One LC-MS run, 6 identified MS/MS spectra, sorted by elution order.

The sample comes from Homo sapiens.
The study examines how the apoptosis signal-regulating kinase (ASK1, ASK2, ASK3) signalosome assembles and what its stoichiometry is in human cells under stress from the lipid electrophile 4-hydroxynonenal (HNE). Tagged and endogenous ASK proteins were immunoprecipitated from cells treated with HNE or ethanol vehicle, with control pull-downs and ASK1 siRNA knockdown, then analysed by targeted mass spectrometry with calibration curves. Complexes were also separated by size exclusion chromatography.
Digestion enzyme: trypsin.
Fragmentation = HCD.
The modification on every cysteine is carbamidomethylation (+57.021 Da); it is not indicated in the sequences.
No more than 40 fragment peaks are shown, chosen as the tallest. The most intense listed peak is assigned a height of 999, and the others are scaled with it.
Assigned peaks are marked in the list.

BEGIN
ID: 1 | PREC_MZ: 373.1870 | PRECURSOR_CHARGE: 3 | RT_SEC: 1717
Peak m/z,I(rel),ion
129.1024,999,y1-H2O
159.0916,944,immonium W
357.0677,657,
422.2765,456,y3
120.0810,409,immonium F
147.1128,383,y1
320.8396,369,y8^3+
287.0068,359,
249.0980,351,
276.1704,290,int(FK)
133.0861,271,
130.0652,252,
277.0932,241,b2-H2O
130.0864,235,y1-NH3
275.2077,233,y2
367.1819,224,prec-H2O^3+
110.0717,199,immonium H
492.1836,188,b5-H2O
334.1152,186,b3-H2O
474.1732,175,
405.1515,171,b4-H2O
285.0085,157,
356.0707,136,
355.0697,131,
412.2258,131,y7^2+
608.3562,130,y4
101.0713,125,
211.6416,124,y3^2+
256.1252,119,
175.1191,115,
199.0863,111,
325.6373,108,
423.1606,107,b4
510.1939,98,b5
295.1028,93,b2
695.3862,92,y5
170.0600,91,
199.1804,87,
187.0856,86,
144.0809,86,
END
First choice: (ac)-DHGASWFKK (99%)
Mass error: +3.5 ppm
Protein match: Mitogen-activated protein kinase kinase kinase 5 (MAP3K5, Q99683)

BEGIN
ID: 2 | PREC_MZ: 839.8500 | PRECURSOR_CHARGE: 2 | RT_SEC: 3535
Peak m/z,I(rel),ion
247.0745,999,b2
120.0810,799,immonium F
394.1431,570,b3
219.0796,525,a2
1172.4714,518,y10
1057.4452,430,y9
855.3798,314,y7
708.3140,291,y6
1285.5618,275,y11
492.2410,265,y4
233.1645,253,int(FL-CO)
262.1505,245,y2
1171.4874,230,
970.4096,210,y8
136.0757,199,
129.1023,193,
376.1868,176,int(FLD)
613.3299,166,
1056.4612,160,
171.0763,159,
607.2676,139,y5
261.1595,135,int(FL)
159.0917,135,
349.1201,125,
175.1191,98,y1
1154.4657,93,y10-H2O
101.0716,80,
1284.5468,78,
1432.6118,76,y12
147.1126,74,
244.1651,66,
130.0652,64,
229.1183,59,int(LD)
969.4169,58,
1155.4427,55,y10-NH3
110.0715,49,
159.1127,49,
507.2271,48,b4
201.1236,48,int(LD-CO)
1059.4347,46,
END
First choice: DMFLDSN(deam)FTDTESR (99%)
Mass error: +1.6 ppm
Protein match: Mitogen-activated protein kinase kinase kinase 5 (MAP3K5, Q99683)

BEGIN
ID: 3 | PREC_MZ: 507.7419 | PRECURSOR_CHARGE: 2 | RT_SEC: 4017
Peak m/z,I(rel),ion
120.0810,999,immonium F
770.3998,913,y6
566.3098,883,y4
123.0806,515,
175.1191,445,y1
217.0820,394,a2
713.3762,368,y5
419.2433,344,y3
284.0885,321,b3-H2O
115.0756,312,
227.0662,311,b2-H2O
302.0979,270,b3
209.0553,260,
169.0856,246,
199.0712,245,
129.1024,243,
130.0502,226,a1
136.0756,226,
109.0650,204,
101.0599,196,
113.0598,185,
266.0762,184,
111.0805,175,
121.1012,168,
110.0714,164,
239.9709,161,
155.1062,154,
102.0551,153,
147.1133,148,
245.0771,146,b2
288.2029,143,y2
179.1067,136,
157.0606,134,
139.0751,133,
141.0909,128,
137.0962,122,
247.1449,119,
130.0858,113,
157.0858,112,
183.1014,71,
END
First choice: (ac)-DSGFFMLR (99%)
Mass error: +5.1 ppm
Protein match: Mitogen-activated protein kinase kinase kinase 5 (MAP3K5, Q99683)

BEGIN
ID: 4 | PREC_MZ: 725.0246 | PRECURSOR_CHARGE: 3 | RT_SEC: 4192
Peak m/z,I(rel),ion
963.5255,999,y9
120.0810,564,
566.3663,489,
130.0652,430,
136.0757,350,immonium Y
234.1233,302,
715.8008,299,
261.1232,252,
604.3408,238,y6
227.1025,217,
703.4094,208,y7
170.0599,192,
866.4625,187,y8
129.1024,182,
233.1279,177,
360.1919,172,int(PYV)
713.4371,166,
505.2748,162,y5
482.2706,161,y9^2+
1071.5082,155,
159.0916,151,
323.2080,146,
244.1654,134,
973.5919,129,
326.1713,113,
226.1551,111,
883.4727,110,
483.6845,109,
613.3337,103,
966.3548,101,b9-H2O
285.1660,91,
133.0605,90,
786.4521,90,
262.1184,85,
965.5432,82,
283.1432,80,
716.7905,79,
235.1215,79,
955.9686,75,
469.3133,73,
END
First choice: NSDCVGSYTLIPYVVTATGR (90%)
Mass error: -0.1 ppm
Protein match: Mitogen-activated protein kinase kinase kinase 6 (MAP3K6, O95382)

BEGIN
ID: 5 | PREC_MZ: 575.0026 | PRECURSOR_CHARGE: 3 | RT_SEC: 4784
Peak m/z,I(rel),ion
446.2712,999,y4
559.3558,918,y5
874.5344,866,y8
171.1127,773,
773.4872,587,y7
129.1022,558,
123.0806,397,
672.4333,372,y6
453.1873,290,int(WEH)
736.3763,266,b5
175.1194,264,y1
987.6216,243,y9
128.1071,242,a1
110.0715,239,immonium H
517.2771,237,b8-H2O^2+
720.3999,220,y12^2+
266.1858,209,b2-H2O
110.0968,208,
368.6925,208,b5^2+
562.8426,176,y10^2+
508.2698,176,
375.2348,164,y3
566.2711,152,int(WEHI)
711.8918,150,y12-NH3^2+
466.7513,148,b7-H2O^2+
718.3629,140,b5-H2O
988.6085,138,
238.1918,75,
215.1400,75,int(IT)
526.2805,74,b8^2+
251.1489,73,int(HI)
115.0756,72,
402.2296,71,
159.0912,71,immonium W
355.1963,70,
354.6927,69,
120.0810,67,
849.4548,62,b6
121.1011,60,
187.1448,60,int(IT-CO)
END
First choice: (ac)-LKWEHITTLIASLR (99%)
Mass error: +1.8 ppm
Protein match: Mitogen-activated protein kinase kinase kinase 5 (MAP3K5, Q99683)

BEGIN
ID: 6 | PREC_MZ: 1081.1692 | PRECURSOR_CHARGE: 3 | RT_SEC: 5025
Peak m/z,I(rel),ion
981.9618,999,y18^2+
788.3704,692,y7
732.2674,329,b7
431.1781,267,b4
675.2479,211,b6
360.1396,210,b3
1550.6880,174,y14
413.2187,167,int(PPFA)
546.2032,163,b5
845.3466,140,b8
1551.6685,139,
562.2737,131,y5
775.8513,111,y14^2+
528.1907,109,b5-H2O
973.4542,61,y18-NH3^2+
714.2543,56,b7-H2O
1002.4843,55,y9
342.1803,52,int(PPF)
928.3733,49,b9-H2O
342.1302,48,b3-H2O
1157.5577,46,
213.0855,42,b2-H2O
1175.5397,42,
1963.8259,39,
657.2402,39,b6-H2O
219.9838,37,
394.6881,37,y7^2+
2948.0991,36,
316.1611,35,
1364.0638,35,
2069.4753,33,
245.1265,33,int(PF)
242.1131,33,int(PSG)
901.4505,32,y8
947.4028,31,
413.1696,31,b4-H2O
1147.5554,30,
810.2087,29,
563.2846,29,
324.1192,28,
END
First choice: (ac)-STEADEGITFSVPPFAPSGFCTIPEGGICR (90%)
Mass error: +3.5 ppm
Protein match: Mitogen-activated protein kinase kinase kinase 5 (MAP3K5, Q99683)